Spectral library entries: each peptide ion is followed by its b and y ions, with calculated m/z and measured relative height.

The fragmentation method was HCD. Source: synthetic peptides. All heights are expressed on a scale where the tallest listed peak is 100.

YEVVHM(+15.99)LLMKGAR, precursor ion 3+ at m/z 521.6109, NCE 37
175.119 / 39 y1+
216.140 / 3 y4++
246.156 / 3 y2+
281.660 / 3 y5++
293.113 / 100 b2+
303.178 / 38 y3+
338.202 / 2 y6++
388.176 / 6 b6++
392.182 / 14 b3+
431.272 / 41 y4+
468.262 / 16 y8++
491.250 / 2 b4+
536.791 / 74 y9++
562.313 / 65 y5+
586.326 / 23 y10++
628.309 / 4 b5+
630.828 / 1 b10++
635.860 / 12 y11++
675.397 / 47 y6+
700.381 / 7 y12++
775.344 / 6 b6+
788.481 / 65 y7+
888.428 / 6 b7+
935.516 / 25 y8+
1072.575 / 5 y9+

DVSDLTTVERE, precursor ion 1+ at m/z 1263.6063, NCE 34
148.060 / 1 y1+
215.103 / 6 b2+
302.135 / 3 b3+
304.162 / 29 y2+
417.162 / 13 b4+
433.204 / 6 y3+
530.246 / 11 b5+
532.273 / 5 y4+
631.293 / 6 b6+
633.320 / 5 y5+
732.341 / 3 b7+
734.368 / 6 y6+
831.409 / 2 b8+
847.452 / 100 y7+
962.479 / 5 y8+
1049.511 / 3 y9+
1116.553 / 12 b10+
1148.579 / 41 y10+

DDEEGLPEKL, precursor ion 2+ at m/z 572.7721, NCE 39
132.102 / 5 y1+
231.061 / 75 b2+
260.197 / 100 y2+
300.192 / 1 y5++
360.104 / 17 b3+
389.239 / 13 y3+
486.292 / 82 y4+
489.146 / 1 b4+
546.168 / 3 b5+
599.376 / 3 y5+
656.398 / 7 y6+
785.440 / 4 y7+
914.483 / 2 y8+
1029.510 / 1 y9+

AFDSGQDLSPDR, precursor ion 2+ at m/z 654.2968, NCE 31
175.119 / 44 y1+
219.113 / 39 b2+
334.140 / 22 b3+
387.199 / 39 y3+
474.231 / 62 y4+
587.315 / 31 y5+
702.342 / 46 y6+
830.400 / 17 y7+
887.422 / 52 y8+
974.454 / 73 y9+
1089.481 / 100 y10+

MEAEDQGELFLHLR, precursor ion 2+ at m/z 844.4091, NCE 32
175.119 / 33 y1+
261.090 / 100 b2+
288.203 / 36 y2+
332.127 / 52 b3+
425.262 / 62 y3+
461.170 / 12 b4+
492.785 / 1 y8++
538.346 / 44 y4+
556.814 / 3 y9++
576.197 / 11 b5+
614.328 / 10 y10++
678.849 / 5 y11++
685.414 / 49 y5+
704.256 / 3 b6+
714.367 / 12 y12++
761.277 / 2 b7+
778.889 / 4 y13++
798.498 / 47 y6+
890.320 / 2 b8+
927.541 / 20 y7+
984.562 / 85 y8+
1112.621 / 39 y9+
1227.648 / 50 y10+
1263.556 / 2 b11+
1356.691 / 22 y11+
1400.615 / 3 b12+
1427.728 / 27 y12+
1513.699 / 1 b13+
1556.770 / 3 y13+

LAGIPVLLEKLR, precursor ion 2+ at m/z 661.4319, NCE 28
175.119 / 1 y1+
185.128 / 6 b2+
242.150 / 30 b3+
288.203 / 1 y2+
355.234 / 14 b4+
386.258 / 1 y6++
416.298 / 2 y3+
435.792 / 1 y7++
452.287 / 1 b5+
484.319 / 42 y8++
540.861 / 2 y9++
545.341 / 2 y4+
551.355 / 1 b6+
569.371 / 6 y10++
604.890 / 3 y11++
658.425 / 3 y5+
664.439 / 1 b7+
771.509 / 5 y6+
777.523 / 1 b8+
870.577 / 2 y7+
906.566 / 1 b9+
967.630 / 100 y8+
1034.661 / 1 b10+
1080.714 / 1 y9+
1137.735 / 4 y10+
1147.745 / 1 b11+
1208.772 / 1 y11+

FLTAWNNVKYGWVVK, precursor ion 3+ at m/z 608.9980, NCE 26
147.113 / 3 y1+
246.181 / 4 y2+
261.160 / 16 b2+
345.250 / 1 y3+
362.207 / 3 b3+
376.211 / 1 y6++
433.245 / 1 b4+
440.258 / 1 y7++
531.329 / 1 y4+
546.814 / 1 y9++
588.350 / 2 y5+
603.835 / 4 y10++
696.875 / 21 y11++
732.393 / 17 y12++
751.414 / 4 y6+
782.917 / 100 y13++
839.459 / 9 y14++
879.509 / 4 y7+
978.577 / 1 y8+
1092.620 / 1 y9+
1206.663 / 1 y10+
1392.742 / 1 y11+

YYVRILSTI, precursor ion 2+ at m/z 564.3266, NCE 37
132.102 / 64 y1+
233.150 / 52 y2+
291.655 / 10 b4++
320.182 / 3 y3+
327.134 / 32 b2+
426.202 / 8 b3+
582.303 / 81 b4+
695.388 / 38 b5+
702.451 / 26 y6+
801.519 / 100 y7+
808.472 / 44 b6+
895.504 / 36 b7+
964.583 / 49 y8+
996.551 / 16 b8+

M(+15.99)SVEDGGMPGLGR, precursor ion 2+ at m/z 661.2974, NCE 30
175.119 / 5 y1+
232.140 / 10 y2+
235.075 / 51 b2+
334.143 / 46 b3+
345.224 / 1 y3+
402.246 / 7 y4+
463.186 / 6 b4+
499.299 / 89 y5+
578.213 / 4 b5+
630.339 / 10 y6+
687.361 / 16 y7+
692.256 / 2 b7+
744.382 / 61 y8+
823.296 / 2 b8+
859.409 / 64 y9+
988.452 / 100 y10+
1087.520 / 28 y11+
1174.552 / 12 y12+